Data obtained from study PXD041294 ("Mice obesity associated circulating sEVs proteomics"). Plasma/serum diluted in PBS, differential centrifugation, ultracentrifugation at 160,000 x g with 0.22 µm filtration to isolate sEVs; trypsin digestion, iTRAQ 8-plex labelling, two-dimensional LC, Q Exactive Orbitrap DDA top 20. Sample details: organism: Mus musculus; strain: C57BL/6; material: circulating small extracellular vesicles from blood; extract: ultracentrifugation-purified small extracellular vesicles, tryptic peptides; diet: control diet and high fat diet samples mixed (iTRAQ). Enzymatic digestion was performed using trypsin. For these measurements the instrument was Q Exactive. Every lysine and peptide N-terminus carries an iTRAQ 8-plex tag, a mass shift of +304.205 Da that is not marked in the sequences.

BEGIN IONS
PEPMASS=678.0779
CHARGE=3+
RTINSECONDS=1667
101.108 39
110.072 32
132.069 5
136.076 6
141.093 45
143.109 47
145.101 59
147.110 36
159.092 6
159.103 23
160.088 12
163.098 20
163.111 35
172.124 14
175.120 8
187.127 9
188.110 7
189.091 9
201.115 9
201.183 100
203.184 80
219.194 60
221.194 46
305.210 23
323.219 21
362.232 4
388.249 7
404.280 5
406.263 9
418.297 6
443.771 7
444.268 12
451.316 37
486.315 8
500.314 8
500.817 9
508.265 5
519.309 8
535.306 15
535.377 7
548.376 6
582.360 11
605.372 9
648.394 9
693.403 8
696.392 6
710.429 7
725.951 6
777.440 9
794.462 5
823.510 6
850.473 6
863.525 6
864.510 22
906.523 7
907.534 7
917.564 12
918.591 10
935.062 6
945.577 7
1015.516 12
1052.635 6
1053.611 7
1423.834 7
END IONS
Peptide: TEIEKLQMK
Estimated probability: 90%
Formula: C69[13C]21H158N21[15N]3O25S; Calculated monoisotopic mass: 2031.2166 Da; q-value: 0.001; Order taken from the database: none
Fragment assignments: 451.316 -> y1; 582.360 -> y2; 710.429 -> y3; 823.510 -> y4; 406.263 -> b1; 535.306 -> b2; 648.394 -> b3; 777.440 -> b4; 605.372 -> b5^2+; 725.951 -> b7^2+; 693.403 -> y3-NH3